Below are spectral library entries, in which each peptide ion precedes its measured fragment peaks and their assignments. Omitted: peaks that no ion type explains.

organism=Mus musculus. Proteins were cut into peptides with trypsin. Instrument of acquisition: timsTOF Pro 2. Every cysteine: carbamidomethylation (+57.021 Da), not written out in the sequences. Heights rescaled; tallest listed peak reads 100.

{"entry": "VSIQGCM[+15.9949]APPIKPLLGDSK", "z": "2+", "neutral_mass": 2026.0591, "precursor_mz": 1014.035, "x": [282.1830, 300.1897, 379.1091, 519.2790, 729.4115, 857.5111, 863.3739, 897.4637, 920.9825, 964.5073, 982.0352, 1005.5292, 1164.6963, 1235.7252], "h": [33.6, 24.9, 27.2, 40.5, 26.5, 67.6, 48.2, 28.8, 62.5, 26.9, 100.0, 24.9, 69.9, 41.4], "ann": ["b_3-18", "b_3", "int(CM[+15.9949]A)", "y_5", "y_7", "y_8", "b_8", "b_17(2+)", "y_17(2+)", "y_18(2+)", "precursor-64(2+)", "precursor-17(2+)", "y_11", "y_12"]}
Est. probability: 99%

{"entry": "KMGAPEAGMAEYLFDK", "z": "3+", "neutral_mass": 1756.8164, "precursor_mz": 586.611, "x": [298.1391, 332.1250, 376.1826, 388.1941, 409.2065, 437.1994, 485.2559, 522.2893, 614.2923, 685.3561, 714.3542, 742.3535, 796.3794, 814.3916, 855.3814, 873.3904, 885.4318, 1236.5282], "h": [12.5, 13.1, 26.4, 13.8, 39.2, 19.2, 9.9, 80.2, 72.9, 49.0, 20.5, 92.8, 11.7, 37.5, 9.1, 23.7, 100.0, 10.1], "ann": ["int(APE)", "int(MAE)", "int(LFD)", "b_4", "y_3", "b_9(2+)", "b_5", "y_4", "b_6", "y_5", "a_8", "b_8", "y_6-18", "y_6", "b_9-18", "b_9", "y_7", "b_12"]}
Est. probability: 99%

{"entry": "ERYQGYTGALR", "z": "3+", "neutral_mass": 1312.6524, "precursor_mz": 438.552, "x": [230.1129, 271.1697, 288.1981, 289.1389, 359.2375, 416.2588, 421.2157, 431.1991, 432.5535, 449.2081, 499.3028, 517.3069, 577.2741, 606.2955, 616.2810, 617.2684, 634.2930, 719.3801, 737.3897, 769.3621, 779.3527, 797.3599], "h": [7.0, 9.3, 5.8, 4.8, 8.2, 93.6, 4.6, 9.4, 6.4, 7.9, 10.0, 100.0, 19.3, 51.7, 11.8, 9.9, 81.9, 10.3, 15.0, 23.0, 4.8, 12.0], "ann": ["int(TGA)", "y_2-17", "y_2", "b_4(2+)", "y_3", "y_4", "a_3", "b_3-18", "precursor-18(3+)", "b_3", "y_5-18", "y_5", "b_4", "a_5", "b_5-18", "b_5-17", "b_5", "y_7-18", "y_7", "a_6", "b_6-18", "b_6"]}
Est. probability: 99%

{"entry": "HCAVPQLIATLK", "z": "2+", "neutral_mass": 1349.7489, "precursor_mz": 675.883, "x": [232.0724, 260.1949, 268.1643, 270.1001, 298.0946, 331.1397, 339.1991, 347.1592, 351.1211, 361.2401, 369.1310, 403.7007, 404.2012, 414.2695, 432.2787, 440.2051, 442.2814, 452.2837, 460.2422, 468.2007, 495.7607, 496.2641, 523.3221, 537.2787, 545.3644, 624.3696, 658.4477, 666.8752, 693.3125, 778.4048, 806.3965, 865.5499, 883.5605, 919.4815, 962.5272, 982.6281, 990.5153, 1053.6676, 1073.5531, 1091.5631, 1186.6373, 1213.6982], "h": [5.9, 5.0, 5.4, 4.3, 49.3, 8.6, 24.9, 8.6, 20.4, 21.1, 41.8, 9.1, 9.1, 6.7, 36.8, 29.0, 7.1, 13.6, 19.6, 83.7, 4.9, 5.3, 13.8, 4.9, 17.6, 8.0, 10.5, 7.7, 31.7, 7.1, 47.0, 7.2, 100.0, 14.9, 8.6, 20.2, 11.4, 36.1, 6.6, 8.3, 4.3, 32.0], "ann": ["int(CA)", "y_2", "int(AVP)", "a_2", "b_2", "int(CAV)", "int(PQL)", "b_6(2+)", "b_3-18", "y_3", "b_3", "b_7(2+)", "b_7(2+) M+1", "y_4-18", "y_4", "a_4", "y_8(2+)", "int(PQLI)", "b_8(2+)", "b_4", "b_9(2+)", "b_9(2+) M+1", "int(PQLIA)", "b_10-18(2+)", "y_5", "int(PQLIAT)", "y_6", "precursor-18(2+)", "b_6", "a_7", "b_7", "y_8-18", "y_8", "b_8", "a_9", "y_9", "b_9", "y_10", "b_10-18", "b_10", "b_11-18", "y_11"]}
Est. probability: 99%

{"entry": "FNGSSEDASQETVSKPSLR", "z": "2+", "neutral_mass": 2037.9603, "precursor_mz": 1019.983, "x": [262.1138, 315.1990, 319.1386, 406.1696, 472.2851, 476.1702, 508.7825, 600.3795, 604.2242, 687.4108, 720.2513, 737.2652, 887.5372, 889.4300, 895.3424, 946.4711, 1006.3644, 1011.4786, 1016.5731, 1152.4424, 1231.6514, 1236.4728, 1253.4965, 1439.5996], "h": [12.1, 9.5, 8.7, 12.9, 100.0, 13.7, 8.4, 17.9, 10.8, 36.3, 11.0, 12.7, 12.5, 35.1, 13.6, 13.7, 25.4, 59.1, 10.0, 29.1, 13.1, 13.0, 11.5, 9.5], "ann": ["b_2", "int(VSK)", "b_3", "b_4", "y_4", "b_5-17", "y_9(2+)", "y_5", "b_6-18", "y_6", "b_7-17", "b_7", "y_8", "y_17(2+)", "b_9", "y_18(2+)", "b_10-17", "precursor-17(2+)", "y_9", "b_11", "y_11", "b_12-17", "b_12", "b_14"]}
Est. probability: 99%